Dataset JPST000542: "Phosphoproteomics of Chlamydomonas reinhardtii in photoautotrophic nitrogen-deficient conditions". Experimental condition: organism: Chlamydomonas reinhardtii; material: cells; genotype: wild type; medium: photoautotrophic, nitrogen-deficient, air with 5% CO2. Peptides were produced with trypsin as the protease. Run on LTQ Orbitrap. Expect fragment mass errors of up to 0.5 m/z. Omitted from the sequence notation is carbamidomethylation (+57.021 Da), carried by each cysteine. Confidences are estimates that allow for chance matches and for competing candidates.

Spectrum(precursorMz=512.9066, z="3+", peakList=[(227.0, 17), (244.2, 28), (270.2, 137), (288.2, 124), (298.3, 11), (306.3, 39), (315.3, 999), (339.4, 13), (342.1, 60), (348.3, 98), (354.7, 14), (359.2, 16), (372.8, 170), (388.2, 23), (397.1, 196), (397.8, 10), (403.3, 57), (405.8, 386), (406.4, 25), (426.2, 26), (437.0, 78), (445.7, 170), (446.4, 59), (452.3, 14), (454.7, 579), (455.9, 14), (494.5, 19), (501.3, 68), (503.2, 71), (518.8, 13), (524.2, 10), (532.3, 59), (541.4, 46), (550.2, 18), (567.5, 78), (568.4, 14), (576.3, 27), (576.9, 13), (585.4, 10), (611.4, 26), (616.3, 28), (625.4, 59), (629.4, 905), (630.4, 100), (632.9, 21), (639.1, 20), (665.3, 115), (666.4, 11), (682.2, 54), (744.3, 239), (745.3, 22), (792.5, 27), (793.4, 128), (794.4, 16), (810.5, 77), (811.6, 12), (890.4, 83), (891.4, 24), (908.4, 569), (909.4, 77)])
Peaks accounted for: 315.3 y5++; 629.4 y5; 454.7 b7++; 908.4 b7; 405.8 b7-H3PO4++; 744.3 y6; 397.1 b6++; 372.8 y6++; 445.7 b7-H2O++; 270.2 b2; 793.4 b6; 288.2 y2; 665.3 b5; 630.4 y5 13C; 348.3 b6-H3PO4++; 890.4 b7-H2O; 909.4 b7 13C; 503.2 b8++; 403.3 y3; 616.3 b10-H2O++; 576.3 b10-H3PO4++; 388.2 b6-H2O++; 745.3 y6 13C; 632.9 b11-H3PO4++; 794.4 b6 13C; 452.3 b4-H3PO4; 666.4 b5 13C
Leading candidate: RLS[+79.9663]LDQDPEDLR
P(correct): 0.99
Chemical formula: C60H102N19O26P | Precursor mass error: -0.1 ppm | Order not fixed by the main ion series: R1-L2, S3-D5, L11-R12